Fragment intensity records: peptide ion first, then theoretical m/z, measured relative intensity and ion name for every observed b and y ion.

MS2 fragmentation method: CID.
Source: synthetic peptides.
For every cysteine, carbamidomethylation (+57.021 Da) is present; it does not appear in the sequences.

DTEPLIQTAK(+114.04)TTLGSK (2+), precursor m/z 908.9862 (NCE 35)
291.166 ... 4 (y3);
346.124 ... 1 (b3);
404.250 ... 6 (y4);
443.177 ... 2 (b4);
505.298 ... 7 (y5);
510.788 ... 2 (y9++);
556.261 ... 10 (b5);
574.817 ... 2 (y10++);
606.346 ... 18 (y6);
631.359 ... 7 (y11++);
656.841 ... 1 (b11++);
669.345 ... 20 (b6);
687.901 ... 1 (y12++);
707.365 ... 2 (b12++);
736.428 ... 100 (y13++);
763.907 ... 1 (b13++);
792.417 ... 16 (b14++);
797.404 ... 7 (b7);
800.949 ... 6 (y14++);
835.933 ... 2 (b15++);
848.484 ... 20 (y7);
851.473 ... 7 (y15++);
898.452 ... 3 (b8);
919.521 ... 15 (y8);
969.489 ... 5 (b9);
1020.568 ... 34 (y9);
1148.627 ... 72 (y10);
1211.627 ... 4 (b10);
1261.711 ... 22 (y11);
1312.674 ... 2 (b11);
1374.795 ... 2 (y12);
1413.722 ... 1 (b12);
1471.848 ... 7 (y13);
1526.806 ... 4 (b13);
1583.828 ... 1 (b14);
1600.891 ... 1 (y14);
1670.859 ... 2 (b15)

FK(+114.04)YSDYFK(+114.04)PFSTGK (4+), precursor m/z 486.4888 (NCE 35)
147.113 ... 2 (y1);
195.610 ... 3 (b2++);
196.611 ... 5 (y4++);
204.134 ... 6 (y2);
277.142 ... 11 (b3++);
305.182 ... 12 (y3);
318.671 ... 78 (y6++);
320.658 ... 5 (b4++);
342.519 ... 6 (y8+++);
378.172 ... 28 (b5++);
390.214 ... 29 (b2);
392.214 ... 84 (y4);
396.873 ... 20 (y9+++);
435.215 ... 7 (y10+++);
436.540 ... 89 (b8+++);
439.740 ... 35 (y7++);
459.703 ... 84 (b6++);
464.226 ... 12 (y11+++);
468.891 ... 28 (b9+++);
513.274 ... 100 (y8++);
518.581 ... 27 (y12+++);
533.237 ... 25 (b7++);
539.282 ... 22 (y5);
546.924 ... 9 (b11+++);
553.277 ... 12 (b3);
580.607 ... 6 (b12+++);
594.806 ... 56 (y9++);
599.293 ... 5 (y13+++);
636.335 ... 74 (y6);
640.309 ... 4 (b4);
652.320 ... 14 (y10++);
654.306 ... 85 (b8++);
695.836 ... 8 (y11++);
702.833 ... 17 (b9++);
755.336 ... 43 (b5);
776.367 ... 13 (b10++);
777.367 ... 9 (y12++);
918.399 ... 15 (b6);
1065.468 ... 4 (b7)

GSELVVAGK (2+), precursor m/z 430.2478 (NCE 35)
145.061 ... 17 (b2);
147.113 ... 24 (y1);
187.624 ... 2 (y4++);
204.134 ... 2 (y2);
274.103 ... 25 (b3);
275.171 ... 40 (y3);
358.221 ... 51 (y7++);
374.240 ... 71 (y4);
387.187 ... 6 (b4);
401.737 ... 4 (y8++);
473.308 ... 2 (y5);
486.256 ... 43 (b5);
585.324 ... 35 (b6);
586.392 ... 100 (y6);
713.383 ... 45 (b8);
715.435 ... 68 (y7)

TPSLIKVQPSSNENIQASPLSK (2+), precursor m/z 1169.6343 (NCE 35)
399.224 ... 2 (b4);
444.282 ... 11 (y4);
512.308 ... 7 (b5);
531.314 ... 7 (y5);
602.351 ... 6 (y6);
640.403 ... 7 (b6);
730.409 ... 7 (y7);
739.471 ... 19 (b7);
843.493 ... 4 (y8);
849.936 ... 8 (y16++);
867.530 ... 42 (b8);
868.963 ... 10 (b16++);
904.481 ... 2 (b17++);
913.984 ... 14 (y17++);
947.997 ... 1 (b18++);
957.536 ... 8 (y9);
964.583 ... 2 (b9);
970.526 ... 8 (y18++);
1027.068 ... 8 (y19++);
1051.615 ... 3 (b10);
1053.066 ... 5 (b20++);
1070.584 ... 27 (y20++);
1086.579 ... 3 (y10);
1096.582 ... 5 (b21++);
1119.110 ... 2 (y21++);
1138.647 ... 12 (b11);
1200.622 ... 3 (y11);
1252.690 ... 2 (b12);
1287.654 ... 3 (y12);
1374.686 ... 5 (y13);
1381.732 ... 5 (b13);
1471.739 ... 100 (y14);
1495.775 ... 2 (b14);
1599.797 ... 20 (y15);
1608.859 ... 8 (b15);
1698.866 ... 23 (y16);
1736.918 ... 5 (b16);
1807.955 ... 9 (b17);
1826.961 ... 9 (y17);
1894.987 ... 15 (b18);
1940.045 ... 2 (y18)

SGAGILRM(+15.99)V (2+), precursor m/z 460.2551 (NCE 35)
145.061 ... 3 (b2);
216.098 ... 8 (b3);
265.122 ... 8 (y2);
273.119 ... 9 (b4);
324.199 ... 1 (y5++);
352.710 ... 2 (y6++);
386.203 ... 49 (b5);
388.228 ... 22 (y7++);
401.716 ... 24 (b8++);
416.739 ... 5 (y8++);
421.223 ... 29 (y3);
499.287 ... 11 (b6);
534.307 ... 100 (y4);
647.391 ... 11 (y5);
655.389 ... 12 (b7);
704.412 ... 25 (y6);
775.449 ... 3 (y7);
802.424 ... 2 (b8)

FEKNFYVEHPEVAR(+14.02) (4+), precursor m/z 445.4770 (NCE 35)
189.135 ... 7 (y1);
260.172 ... 2 (y2);
277.118 ... 7 (b2);
293.171 ... 37 (y5++);
317.507 ... 6 (y8+++);
333.666 ... 4 (b5++);
359.240 ... 7 (y3);
361.701 ... 16 (y6++);
371.861 ... 11 (y9+++);
398.857 ... 2 (b9+++);
405.213 ... 1 (b3);
415.198 ... 10 (b6++);
420.884 ... 5 (y10+++);
426.222 ... 34 (y7++);
431.208 ... 6 (b10+++);
458.898 ... 1 (y11+++);
464.732 ... 2 (b7++);
474.223 ... 2 (b11+++);
475.756 ... 100 (y8++);
488.283 ... 4 (y4);
501.597 ... 52 (y12+++);
507.245 ... 1 (b12+++);
519.256 ... 5 (b4);
529.253 ... 3 (b8++);
544.611 ... 27 (y13+++);
557.288 ... 30 (y9++);
585.336 ... 13 (y5);
597.783 ... 15 (b9++);
630.822 ... 4 (y10++);
666.325 ... 10 (b5);
687.844 ... 5 (y11++);
722.394 ... 2 (y6);
829.388 ... 2 (b6);
1057.499 ... 2 (b8)

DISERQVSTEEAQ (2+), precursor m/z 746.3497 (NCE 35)
218.114 ... 4 (y2);
347.156 ... 6 (y3);
458.230 ... 4 (b8++);
476.199 ... 9 (y4);
573.275 ... 2 (b10++);
577.246 ... 14 (y5);
601.294 ... 6 (b5);
632.294 ... 12 (y11++);
637.797 ... 9 (b11++);
664.278 ... 69 (y6);
673.315 ... 23 (b12++);
688.836 ... 1 (y12++);
729.353 ... 10 (b6);
763.347 ... 6 (y7);
828.421 ... 100 (b7);
891.405 ... 4 (y8);
915.453 ... 26 (b8);
1016.501 ... 29 (b9);
1047.506 ... 4 (y9);
1145.543 ... 29 (b10);
1176.549 ... 2 (y10);
1263.581 ... 2 (y11);
1274.586 ... 32 (b11);
1345.623 ... 51 (b12)

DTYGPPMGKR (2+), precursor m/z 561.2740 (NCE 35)
175.119 ... 6 (y1);
217.082 ... 4 (b2);
294.668 ... 1 (y5++);
343.194 ... 25 (y6++);
360.235 ... 7 (y3);
371.705 ... 33 (y7++);
380.145 ... 2 (b3);
437.167 ... 16 (b4);
453.237 ... 100 (y8++);
474.218 ... 6 (b9++);
491.276 ... 5 (y4);
503.761 ... 86 (y9++);
534.219 ... 5 (b5);
588.329 ... 20 (y5);
685.381 ... 75 (y6);
742.403 ... 74 (y7);
762.313 ... 2 (b7);
819.334 ... 1 (b8);
905.466 ... 16 (y8);
947.429 ... 6 (b9)

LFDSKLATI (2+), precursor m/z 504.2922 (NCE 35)
233.150 ... 45 (y2);
261.160 ... 29 (b2);
304.187 ... 1 (y3);
376.187 ... 8 (b3);
417.271 ... 3 (y4);
438.745 ... 5 (b8++);
447.750 ... 4 (y8++);
463.219 ... 3 (b4);
545.366 ... 3 (y5);
591.314 ... 4 (b5);
632.398 ... 12 (y6);
704.398 ... 2 (b6);
747.425 ... 100 (y7);
775.435 ... 10 (b7);
876.483 ... 12 (b8);
894.493 ... 7 (y8)